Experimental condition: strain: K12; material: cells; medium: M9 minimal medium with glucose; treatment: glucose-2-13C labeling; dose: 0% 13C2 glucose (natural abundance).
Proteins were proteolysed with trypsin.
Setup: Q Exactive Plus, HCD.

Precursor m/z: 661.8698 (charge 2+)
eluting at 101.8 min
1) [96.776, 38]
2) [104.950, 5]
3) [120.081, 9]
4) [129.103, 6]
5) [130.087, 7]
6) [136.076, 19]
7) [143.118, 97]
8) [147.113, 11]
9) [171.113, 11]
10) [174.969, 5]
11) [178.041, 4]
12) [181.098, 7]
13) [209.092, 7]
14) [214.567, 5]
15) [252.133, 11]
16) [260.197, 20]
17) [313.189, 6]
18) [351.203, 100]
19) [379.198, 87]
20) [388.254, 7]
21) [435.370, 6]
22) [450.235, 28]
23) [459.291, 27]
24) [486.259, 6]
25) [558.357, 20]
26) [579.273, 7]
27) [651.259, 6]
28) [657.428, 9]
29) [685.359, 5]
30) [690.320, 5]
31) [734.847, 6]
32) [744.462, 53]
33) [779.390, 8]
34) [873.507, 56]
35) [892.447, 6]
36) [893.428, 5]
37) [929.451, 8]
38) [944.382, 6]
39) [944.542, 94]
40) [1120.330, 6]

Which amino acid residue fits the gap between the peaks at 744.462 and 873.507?
The residue mass of glutamate (E) is 129.043, which matches the gap of 129.045.

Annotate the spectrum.
147.113 -> y1 +K; 260.197 -> y2 +I; 388.254 -> y3 +Q; 459.291 -> y4 +A; 558.357 -> y5 +V; 657.428 -> y6 +V; 744.462 -> y7 +S; 873.507 -> y8 +E; 944.542 -> y9 +A; 209.092 -> b2 +(pyro)-QP; 379.198 -> b4 +AV; 450.235 -> b5 +A; 579.273 -> b6 +E; 129.103 -> y1-H2O; 130.087 -> y1-NH3; 181.098 -> a2; 252.133 -> a3; 351.203 -> a4; 143.118 -> int. AV-CO; 171.113 -> int. AV; 313.189 -> int. AQI

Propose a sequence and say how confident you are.
(pyro)-QPAVAESVVAQIK
Conf.: 0.99
Also possible: nothing close

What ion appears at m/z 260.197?
Ion y2 is the peak at m/z 260.197: the last 2 residues (IK), charge 1+.

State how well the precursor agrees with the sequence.
Calculation gives m/z 661.8694, hence an error of +0.7 ppm.

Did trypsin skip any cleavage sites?
No missed cleavages.

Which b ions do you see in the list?
b2, b4, b5 and b6.